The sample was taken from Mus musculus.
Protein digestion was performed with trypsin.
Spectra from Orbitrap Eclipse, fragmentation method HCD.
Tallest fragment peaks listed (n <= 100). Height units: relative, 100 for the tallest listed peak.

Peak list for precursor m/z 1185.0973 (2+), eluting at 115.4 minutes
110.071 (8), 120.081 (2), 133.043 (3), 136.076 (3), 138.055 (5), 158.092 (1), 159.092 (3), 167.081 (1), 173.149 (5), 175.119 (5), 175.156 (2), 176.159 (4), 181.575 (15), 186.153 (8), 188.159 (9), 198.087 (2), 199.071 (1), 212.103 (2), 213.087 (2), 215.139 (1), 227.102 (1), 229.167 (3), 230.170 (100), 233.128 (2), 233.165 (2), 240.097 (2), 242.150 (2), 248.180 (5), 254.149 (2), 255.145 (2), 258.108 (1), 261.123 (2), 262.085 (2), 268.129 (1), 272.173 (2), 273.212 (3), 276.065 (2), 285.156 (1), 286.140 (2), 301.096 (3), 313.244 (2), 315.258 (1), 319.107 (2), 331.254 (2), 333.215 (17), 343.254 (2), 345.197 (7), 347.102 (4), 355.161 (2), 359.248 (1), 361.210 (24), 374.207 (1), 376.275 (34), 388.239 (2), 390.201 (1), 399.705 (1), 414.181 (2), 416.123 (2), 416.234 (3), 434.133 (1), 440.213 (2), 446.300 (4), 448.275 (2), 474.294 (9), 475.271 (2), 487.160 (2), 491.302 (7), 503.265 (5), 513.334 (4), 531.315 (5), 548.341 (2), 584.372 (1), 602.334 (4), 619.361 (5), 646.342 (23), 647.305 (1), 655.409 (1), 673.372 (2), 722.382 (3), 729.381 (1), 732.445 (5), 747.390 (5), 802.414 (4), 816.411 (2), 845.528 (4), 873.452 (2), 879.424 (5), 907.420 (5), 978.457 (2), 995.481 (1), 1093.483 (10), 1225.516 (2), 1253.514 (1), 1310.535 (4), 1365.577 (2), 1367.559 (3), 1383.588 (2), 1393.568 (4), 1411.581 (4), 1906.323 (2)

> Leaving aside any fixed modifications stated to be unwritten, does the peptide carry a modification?
Reportable modification: yes; a TMT 6/10/11-plex tag on the N-terminus, carbamidomethylation on C6, carbamidomethylation on C9 and a TMT 6/10/11-plex tag on K17.

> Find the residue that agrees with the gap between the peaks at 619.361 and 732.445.
Gap of 113.084 observed, consistent with residue mass 113.084 for leucine or isoleucine (L/I).

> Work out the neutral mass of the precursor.
2368.180 Da, which is the difference m/z − 1.00728 multiplied by 2.

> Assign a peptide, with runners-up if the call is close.
(tmt)-MLGDTC(cam)ADC(cam)GTILLQDK(tmt)
Chance of being right: 99%

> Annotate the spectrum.
376.275  y1
491.302  y2
619.361  y3
732.445  y4
845.528  y5
361.210  b1
474.294  b2
531.315  b3
646.342  b4
747.390  b5
907.420  b6
978.457  b7
1093.483  b8
1253.514  b9
1310.535  b10
1411.581  b11
359.248  y1-NH3
602.334  y3-NH3
729.381  b5-H2O
1393.568  b11-H2O
333.215  a1
446.300  a2
879.424  a6
1225.516  a9
1383.588  a11
286.140  internal LGD
301.096  internal C(cam)GT-H2O
319.107  internal C(cam)GT
347.102  internal C(cam)AD
434.133  internal GDTC(cam)
133.043  immonium C(cam)
230.170  cleaved tag

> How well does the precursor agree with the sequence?
m/z calculated: 1185.0994. Resulting error: -1.8 ppm.

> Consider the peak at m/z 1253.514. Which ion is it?
At m/z 1253.514 the ion is b9, which denotes the first 9 residues (MLGDTCADC), charge 1+.

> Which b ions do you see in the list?
b1, b2, b3, b4, b5, b6, b7, b8, b9, b10 and b11.

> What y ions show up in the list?
y1, y2, y3, y4 and y5.